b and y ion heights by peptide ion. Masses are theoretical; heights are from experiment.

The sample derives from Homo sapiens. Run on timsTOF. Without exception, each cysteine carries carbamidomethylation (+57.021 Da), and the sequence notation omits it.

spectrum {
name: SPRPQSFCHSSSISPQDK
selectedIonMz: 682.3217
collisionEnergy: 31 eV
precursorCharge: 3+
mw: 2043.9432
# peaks
262.140: 550 y2
487.251: 993 y4
549.251: 479 b9^2+
574.283: 307 y5
592.767: 999 b10^2+
623.280: 579 y11^2+
653.337: 538 b6
774.399: 236 y7
779.857: 644 b14^2+
861.431: 508 y8
948.463: 272 y9
949.926: 473 b17^2+
960.436: 207 b8
1085.522: 254 y10
}

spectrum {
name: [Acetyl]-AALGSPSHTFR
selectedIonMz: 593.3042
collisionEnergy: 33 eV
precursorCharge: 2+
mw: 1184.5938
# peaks
298.176: 55 b3
322.187: 132 y2
355.198: 371 b4
423.235: 93 y3
442.230: 174 b5
560.294: 134 y4
626.314: 89 b7
647.326: 174 y5
744.379: 999 y6
831.411: 219 y7
864.421: 67 b9
888.432: 736 y8
1001.516: 217 y9
1072.553: 221 y10
}

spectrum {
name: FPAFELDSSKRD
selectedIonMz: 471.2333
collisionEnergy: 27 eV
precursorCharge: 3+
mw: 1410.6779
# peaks
316.166: 486 b3
505.273: 229 y4
548.767: 881 y9^2+
584.286: 812 y10^2+
592.277: 284 b5
592.305: 187 y5
632.812: 999 y11^2+
707.332: 694 y6
949.458: 305 y8
1096.527: 326 y9
1167.564: 375 y10
}

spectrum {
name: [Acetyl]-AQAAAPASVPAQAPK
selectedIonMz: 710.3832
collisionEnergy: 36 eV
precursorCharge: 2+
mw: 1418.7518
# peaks
242.114: 412 b2
313.151: 653 b3
315.203: 379 y3
384.188: 710 b4
455.225: 544 b5
611.351: 525 y6
623.315: 208 b7
710.347: 871 b8
797.452: 265 y8
868.489: 251 y9
965.541: 999 y10
1036.579: 213 y11
1107.616: 218 y12
1178.653: 445 y13
}

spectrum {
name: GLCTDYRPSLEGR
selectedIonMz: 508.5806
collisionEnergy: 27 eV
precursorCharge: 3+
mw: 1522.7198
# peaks
232.140: 343 y2
331.143: 238 b3
474.267: 369 y4
489.262: 565 y8^2+
546.775: 244 y9^2+
597.299: 482 y10^2+
658.352: 159 y6
677.314: 999 y11^2+
814.453: 182 y7
866.383: 258 b7
}

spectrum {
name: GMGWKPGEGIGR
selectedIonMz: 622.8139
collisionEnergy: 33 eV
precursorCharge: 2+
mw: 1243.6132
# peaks
246.091: 153 b3
402.246: 209 y4
432.170: 220 b4
531.289: 466 y5
560.265: 179 b5
588.310: 343 y6
685.363: 999 y7
813.458: 280 y8
999.537: 455 y9
1056.558: 138 y10
}

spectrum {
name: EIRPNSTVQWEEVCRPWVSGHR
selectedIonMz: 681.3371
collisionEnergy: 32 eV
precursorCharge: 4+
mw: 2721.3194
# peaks
243.134: 27 b2
305.669: 33 b5^2+
349.185: 49 b6^2+
369.199: 66 y3
399.235: 74 b3
399.709: 133 b7^2+
419.720: 47 y7^2+
449.243: 97 b8^2+
456.231: 29 y4
496.288: 18 b4
497.770: 47 y8^2+
513.272: 95 b9^2+
555.300: 69 y5
577.785: 400 y9^2+
606.312: 212 b10^2+
610.331: 143 b5
627.320: 259 y10^2+
670.833: 66 b11^2+
691.841: 965 y11^2+
697.363: 29 b6
735.355: 34 b12^2+
741.379: 62 y6
756.362: 983 y12^2+
784.889: 26 b13^2+
798.410: 422 b7
838.432: 62 y7
849.402: 999 y13^2+
864.904: 29 b14^2+
897.479: 536 b8
913.431: 511 y14^2+
942.955: 18 b15^2+
962.965: 58 y15^2+
994.533: 23 y8
1013.489: 44 y16^2+
1025.537: 240 b9
1057.005: 38 y17^2+
1084.521: 29 b17^2+
1134.055: 38 b18^2+
1154.564: 22 y9
1177.571: 21 b19^2+
1206.082: 30 b20^2+
1211.617: 43 b10
1340.659: 11 b11
1469.702: 16 b12
}